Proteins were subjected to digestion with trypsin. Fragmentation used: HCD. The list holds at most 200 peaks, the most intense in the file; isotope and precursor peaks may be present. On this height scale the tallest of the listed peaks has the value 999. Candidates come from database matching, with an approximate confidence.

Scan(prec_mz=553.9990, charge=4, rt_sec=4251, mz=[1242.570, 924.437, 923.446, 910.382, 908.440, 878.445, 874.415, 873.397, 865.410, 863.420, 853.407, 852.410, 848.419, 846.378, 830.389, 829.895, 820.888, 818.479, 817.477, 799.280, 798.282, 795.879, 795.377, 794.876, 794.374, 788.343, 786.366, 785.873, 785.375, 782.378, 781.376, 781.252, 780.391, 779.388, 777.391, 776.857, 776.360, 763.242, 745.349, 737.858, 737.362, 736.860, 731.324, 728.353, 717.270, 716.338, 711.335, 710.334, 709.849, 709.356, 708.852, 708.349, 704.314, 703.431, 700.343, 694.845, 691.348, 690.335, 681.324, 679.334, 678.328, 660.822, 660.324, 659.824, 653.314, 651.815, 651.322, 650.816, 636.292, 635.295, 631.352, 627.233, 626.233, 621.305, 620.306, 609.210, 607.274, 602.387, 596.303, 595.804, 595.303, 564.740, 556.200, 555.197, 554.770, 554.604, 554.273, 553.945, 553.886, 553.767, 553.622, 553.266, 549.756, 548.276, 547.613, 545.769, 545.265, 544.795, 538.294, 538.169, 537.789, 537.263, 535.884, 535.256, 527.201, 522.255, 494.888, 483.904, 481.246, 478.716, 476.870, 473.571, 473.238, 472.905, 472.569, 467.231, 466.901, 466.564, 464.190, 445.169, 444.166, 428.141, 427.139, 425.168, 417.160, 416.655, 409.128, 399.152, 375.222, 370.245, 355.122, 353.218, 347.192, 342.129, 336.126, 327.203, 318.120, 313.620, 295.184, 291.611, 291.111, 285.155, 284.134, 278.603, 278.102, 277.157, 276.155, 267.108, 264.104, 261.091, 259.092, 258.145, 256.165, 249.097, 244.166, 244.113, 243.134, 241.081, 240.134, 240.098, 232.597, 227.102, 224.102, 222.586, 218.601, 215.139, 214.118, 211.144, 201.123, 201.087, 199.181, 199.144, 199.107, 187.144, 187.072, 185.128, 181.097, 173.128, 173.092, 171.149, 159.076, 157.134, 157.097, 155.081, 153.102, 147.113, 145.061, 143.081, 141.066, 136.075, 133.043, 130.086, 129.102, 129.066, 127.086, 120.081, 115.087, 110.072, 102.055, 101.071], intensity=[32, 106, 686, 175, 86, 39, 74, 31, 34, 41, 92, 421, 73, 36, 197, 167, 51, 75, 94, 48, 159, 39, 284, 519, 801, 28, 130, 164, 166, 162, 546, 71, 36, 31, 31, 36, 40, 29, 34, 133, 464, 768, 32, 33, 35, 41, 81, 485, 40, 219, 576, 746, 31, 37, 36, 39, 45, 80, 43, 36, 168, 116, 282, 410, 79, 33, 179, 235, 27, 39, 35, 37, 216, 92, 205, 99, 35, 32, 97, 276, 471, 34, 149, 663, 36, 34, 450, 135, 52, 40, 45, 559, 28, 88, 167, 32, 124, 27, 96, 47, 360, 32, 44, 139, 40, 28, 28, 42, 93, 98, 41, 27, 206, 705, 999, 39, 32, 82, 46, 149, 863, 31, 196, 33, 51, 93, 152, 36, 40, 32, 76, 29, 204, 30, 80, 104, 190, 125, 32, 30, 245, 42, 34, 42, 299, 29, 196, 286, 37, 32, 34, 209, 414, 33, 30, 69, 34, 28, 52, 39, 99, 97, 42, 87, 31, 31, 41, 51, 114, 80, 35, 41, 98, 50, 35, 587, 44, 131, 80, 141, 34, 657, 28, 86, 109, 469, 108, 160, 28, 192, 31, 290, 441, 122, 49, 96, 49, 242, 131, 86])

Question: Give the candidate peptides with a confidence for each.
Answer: HEC[Carbamidomethyl]QAN[Deamidated]GPEDLNRAC[Carbamidomethyl]IAEK (99%)

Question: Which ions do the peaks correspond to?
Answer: imm(Q) = 101.07, imm(E) = 102.06, imm(H) = 110.07, int. GP-CO = 127.09, y1-H2O = 129.10, y1-NH3 = 130.09, imm(C(cam)) = 133.04, y1 = 147.11, int. GP = 155.08, int. IA-CO = 157.13, int. AN[Deamidated]-CO = 159.08, int. AE-CO = 173.09, int. IA = 185.13, int. AN[Deamidated] = 187.07, int. PE-CO = 199.11, int. AE = 201.09, int. PE = 227.10, b2-H2O = 249.10, y2-H2O = 258.15, b2 = 267.11, y2 = 276.16, y2+i = 277.16, b4^2 = 278.10, b4^2+i = 278.60, b5^2 = 313.62, int. PED = 342.13, y3 = 347.19, int. N[Deamidated]GPE = 399.15, b3-H2O = 409.13, b3 = 427.14, b3+i = 428.14, y12^3 = 472.57, y12^3+i = 472.91, y12^3+2i = 473.24, y12^3+3i = 473.57, y8^2 = 481.25, y9^2 = 537.79, b4-NH3 = 538.17, y9^2+i = 538.29, y10^2 = 595.30, y10^2+i = 595.80, y10^2+2i = 596.30, b5-NH3 = 609.21, y5 = 620.31, y5+i = 621.31, b5 = 626.23, b5+i = 627.23, y11-H2O^2 = 650.82, y11-H2O^2+i = 651.32, y11^2 = 659.82, y11^2+i = 660.32, y11^2+2i = 660.82, y6 = 691.35, y12^2 = 708.35, y12^2+i = 708.85, y12^2+2i = 709.36, y13-NH3^2 = 728.35, y13^2 = 736.86, y13^2+i = 737.36, y13^2+2i = 737.86, b7-NH3 = 781.25, y14-H2O^2 = 785.38, y14-H2O^2+i = 785.87, y14^2 = 794.37, y14^2+i = 794.88, y14^2+2i = 795.38, y14^2+3i = 795.88, b7 = 798.28, b7+i = 799.28, y15-H2O^2 = 820.89, y15^2 = 829.90

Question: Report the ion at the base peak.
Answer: The ion y12^3 accounts for m/z 472.569: the last 12 residues (PEDLNRACIAEK), charge 3+.

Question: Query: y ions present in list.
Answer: y1, y2, y3, y5, y6, y8, y9, y10, y11, y12, y13, y14 and y15.

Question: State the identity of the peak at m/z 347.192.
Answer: That peak, m/z 347.192, is y3: the last 3 residues (AEK), charge 1+.